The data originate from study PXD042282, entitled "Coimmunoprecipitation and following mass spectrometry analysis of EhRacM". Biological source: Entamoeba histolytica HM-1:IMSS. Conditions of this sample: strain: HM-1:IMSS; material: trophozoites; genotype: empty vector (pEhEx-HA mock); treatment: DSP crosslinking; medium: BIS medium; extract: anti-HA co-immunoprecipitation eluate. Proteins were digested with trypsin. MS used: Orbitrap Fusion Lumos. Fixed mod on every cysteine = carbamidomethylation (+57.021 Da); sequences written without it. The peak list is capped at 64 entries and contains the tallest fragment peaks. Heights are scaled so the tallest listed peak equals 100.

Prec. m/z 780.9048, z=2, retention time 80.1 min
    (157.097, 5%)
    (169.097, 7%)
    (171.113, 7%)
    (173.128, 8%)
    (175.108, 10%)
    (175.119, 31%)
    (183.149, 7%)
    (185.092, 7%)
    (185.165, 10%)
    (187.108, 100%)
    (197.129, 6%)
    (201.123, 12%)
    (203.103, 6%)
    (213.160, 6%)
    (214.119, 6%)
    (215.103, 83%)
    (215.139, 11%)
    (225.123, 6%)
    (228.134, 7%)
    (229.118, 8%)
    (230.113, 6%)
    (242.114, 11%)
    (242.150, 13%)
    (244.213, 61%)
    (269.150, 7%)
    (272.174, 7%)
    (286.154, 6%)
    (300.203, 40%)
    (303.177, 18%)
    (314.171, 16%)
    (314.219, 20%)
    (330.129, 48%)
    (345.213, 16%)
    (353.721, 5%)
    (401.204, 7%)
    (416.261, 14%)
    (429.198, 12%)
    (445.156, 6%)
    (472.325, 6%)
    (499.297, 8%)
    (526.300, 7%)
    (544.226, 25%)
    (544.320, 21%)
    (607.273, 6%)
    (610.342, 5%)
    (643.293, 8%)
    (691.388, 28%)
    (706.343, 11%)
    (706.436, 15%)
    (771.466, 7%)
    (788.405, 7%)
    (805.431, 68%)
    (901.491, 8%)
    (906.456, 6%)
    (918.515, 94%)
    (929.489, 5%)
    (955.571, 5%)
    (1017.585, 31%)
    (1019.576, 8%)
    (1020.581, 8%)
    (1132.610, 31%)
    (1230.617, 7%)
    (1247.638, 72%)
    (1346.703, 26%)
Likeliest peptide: DVVDDVLNFQIQR 99%
PTMs: none
Molecular formula: C68H109N19O23
Intensity explained: 67%
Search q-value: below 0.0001
Protein's organism: Entamoeba histolytica
Measured neutral mass: 1559.795 Da
Order not fixed by the main ion series: D1-V2
Ion assignments: {"175.119": "y1", "185.165": "int VL-CO", "187.108": "a2", "213.160": "int VL", "215.103": "b2", "228.134": "int LN", "242.150": "int QI", "286.154": "y2-NH3", "303.177": "y2", "314.171": "b3", "330.129": "int VDD", "401.204": "a4", "416.261": "y3", "429.198": "b4", "544.226": "b5", "544.320": "y4", "643.293": "b6", "691.388": "y5", "788.405": "y6-NH3", "805.431": "y6", "901.491": "y7-NH3", "918.515": "y7", "1017.585": "y8", "1132.610": "y9", "1230.617": "y10-NH3", "1247.638": "y10", "1346.703": "y11"}